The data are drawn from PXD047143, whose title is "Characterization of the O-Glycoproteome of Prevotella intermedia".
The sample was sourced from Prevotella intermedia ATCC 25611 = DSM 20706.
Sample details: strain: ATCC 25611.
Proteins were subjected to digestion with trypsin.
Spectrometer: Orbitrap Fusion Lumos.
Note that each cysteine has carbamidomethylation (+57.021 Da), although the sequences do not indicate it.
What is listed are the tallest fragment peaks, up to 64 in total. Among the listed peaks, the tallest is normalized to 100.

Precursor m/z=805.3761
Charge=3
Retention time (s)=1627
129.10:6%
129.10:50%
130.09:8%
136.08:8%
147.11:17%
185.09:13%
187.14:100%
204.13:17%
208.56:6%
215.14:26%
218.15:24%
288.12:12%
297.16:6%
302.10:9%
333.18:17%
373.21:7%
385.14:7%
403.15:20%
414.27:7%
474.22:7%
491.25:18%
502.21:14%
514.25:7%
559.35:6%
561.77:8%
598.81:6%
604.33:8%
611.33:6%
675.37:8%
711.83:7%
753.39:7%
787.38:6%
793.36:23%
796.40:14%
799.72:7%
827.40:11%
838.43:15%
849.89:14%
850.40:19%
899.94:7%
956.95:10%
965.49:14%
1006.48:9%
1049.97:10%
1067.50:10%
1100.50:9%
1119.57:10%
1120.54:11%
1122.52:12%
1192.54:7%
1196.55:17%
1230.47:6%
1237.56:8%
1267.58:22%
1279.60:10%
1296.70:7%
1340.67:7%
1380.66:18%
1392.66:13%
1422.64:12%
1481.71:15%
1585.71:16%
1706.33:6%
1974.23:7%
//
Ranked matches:
#1 TITGEDVIYNAN[+0.9840]TGHSEGHGNVK, probable
#2 TITGEDVIYN[+0.9840]ANTGHSEGHGNVK, unlikely
The peaks do not settle the modification site.
Modified residues: deamidation on N12
Formula: C101H156N30O39
Theoretical neutral mass: 2413.1146 Da
Precursor error: -3.4 ppm
Intensity explained: 53%
Precursor neutral mass: 2413.106 Da
Residues the ladder does not order: T1-I2, D6-V7, N10-A11, T13-H15, S16-E17, G18-V22
Identified fragments for the leading candidate:
| m/z | ion |
|---|---|
| 129.10 | y1-H2O |
| 130.09 | y1-NH3 |
| 136.08 | imm. Y |
| 147.11 | y1 |
| 187.14 | a2 |
| 215.14 | b2 |
| 288.12 | int(TGE) |
| 302.10 | int(GED) |
| 373.21 | b4 |
| 403.15 | int(TGED) |
| 474.22 | y9-NH3²⁺ |
| 491.25 | int(DVIY) |
| 561.77 | y11²⁺ |
| 611.33 | y6 |
| 711.83 | y14²⁺ |
| 793.36 | y15²⁺ |
| 827.40 | y8 |
| 849.89 | y16²⁺ |
| 850.40 | y16²⁺+i |
| 956.95 | y18²⁺ |
| 1049.97 | y20²⁺ |
| 1100.50 | y21²⁺ |
| 1122.52 | y11 |
| 1237.56 | y12 |
| 1422.64 | y14 |
| 1585.71 | y15 |